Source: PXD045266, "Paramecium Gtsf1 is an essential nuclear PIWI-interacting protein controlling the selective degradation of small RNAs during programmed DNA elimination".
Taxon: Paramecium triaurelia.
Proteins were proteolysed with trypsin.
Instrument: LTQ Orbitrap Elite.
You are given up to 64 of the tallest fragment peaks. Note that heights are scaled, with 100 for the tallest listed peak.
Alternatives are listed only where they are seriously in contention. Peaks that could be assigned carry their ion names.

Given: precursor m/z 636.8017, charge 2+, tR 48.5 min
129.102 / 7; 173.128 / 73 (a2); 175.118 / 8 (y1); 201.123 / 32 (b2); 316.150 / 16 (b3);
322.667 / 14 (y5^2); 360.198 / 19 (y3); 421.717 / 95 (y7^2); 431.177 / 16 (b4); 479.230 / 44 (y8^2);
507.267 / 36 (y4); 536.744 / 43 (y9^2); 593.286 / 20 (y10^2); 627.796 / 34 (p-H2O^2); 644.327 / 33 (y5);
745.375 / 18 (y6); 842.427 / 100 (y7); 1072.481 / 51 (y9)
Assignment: SLDDPTHFANR
Conf.: confident, 99%
PTMs: none; Bonds covered: 9 of 10; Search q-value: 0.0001; Neutral mass: 1271.589 Da; Order not fixed by the main ion series: A9-N10